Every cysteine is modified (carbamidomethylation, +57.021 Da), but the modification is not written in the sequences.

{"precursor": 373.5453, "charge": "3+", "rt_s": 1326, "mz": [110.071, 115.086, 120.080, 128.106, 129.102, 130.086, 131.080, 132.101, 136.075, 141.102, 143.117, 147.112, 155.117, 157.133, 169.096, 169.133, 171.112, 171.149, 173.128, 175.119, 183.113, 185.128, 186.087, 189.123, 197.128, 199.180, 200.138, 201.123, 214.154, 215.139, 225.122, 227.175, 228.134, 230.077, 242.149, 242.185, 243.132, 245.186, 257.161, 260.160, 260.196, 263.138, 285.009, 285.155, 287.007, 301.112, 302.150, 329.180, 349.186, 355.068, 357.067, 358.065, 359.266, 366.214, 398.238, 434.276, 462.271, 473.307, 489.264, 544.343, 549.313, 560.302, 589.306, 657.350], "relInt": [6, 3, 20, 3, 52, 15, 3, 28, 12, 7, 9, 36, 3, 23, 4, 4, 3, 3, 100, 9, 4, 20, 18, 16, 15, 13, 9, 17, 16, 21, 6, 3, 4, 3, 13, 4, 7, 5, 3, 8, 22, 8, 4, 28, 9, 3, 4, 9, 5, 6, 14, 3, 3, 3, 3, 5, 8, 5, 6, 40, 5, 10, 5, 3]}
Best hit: unidentified
Precursor neutral mass: 1117.614 Da

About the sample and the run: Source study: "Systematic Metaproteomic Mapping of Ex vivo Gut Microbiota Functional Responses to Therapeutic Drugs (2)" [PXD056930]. Digestion was done with trypsin. Note that the data were acquired on Orbitrap Exploris 480 with HCD fragmentation.